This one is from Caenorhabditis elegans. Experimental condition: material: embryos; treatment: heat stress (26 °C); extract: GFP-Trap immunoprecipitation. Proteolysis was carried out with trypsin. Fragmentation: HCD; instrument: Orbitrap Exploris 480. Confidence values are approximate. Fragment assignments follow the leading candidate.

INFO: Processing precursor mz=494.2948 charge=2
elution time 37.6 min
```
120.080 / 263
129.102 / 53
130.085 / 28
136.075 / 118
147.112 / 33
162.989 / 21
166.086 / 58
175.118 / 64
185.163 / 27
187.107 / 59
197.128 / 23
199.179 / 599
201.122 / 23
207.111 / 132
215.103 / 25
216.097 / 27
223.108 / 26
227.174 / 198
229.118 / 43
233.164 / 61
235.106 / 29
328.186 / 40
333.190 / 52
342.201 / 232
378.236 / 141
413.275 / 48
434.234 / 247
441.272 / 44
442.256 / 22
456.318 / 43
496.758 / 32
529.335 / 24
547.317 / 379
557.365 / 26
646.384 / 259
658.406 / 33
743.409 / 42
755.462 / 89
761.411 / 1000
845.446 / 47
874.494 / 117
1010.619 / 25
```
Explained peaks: {"175.12": "y1 +R", "333.19": "y3 +AS", "434.23": "y4 +T", "547.32": "y5 +I", "646.38": "y6 +V", "761.41": "y7 +D", "874.49": "y8 +L", "227.17": "b2 +LL", "342.20": "b3 +D", "441.27": "b4 +V", "199.18": "a2", "413.28": "a4", "187.11": "int DV-CO", "201.12": "int LD-CO", "215.10": "int DV", "229.12": "int LD", "328.19": "int LDV"}
Top hit: LLDVITASR [99%]
Molecular formula: C43H78N12O14 | Backbone bonds with an ion: 7 of 8 | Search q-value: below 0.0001 | Protein: Signal recognition particle 14 kDa protein (CELE_F25G6.9, O16928) | Residues whose order the peaks leave open: A7-S8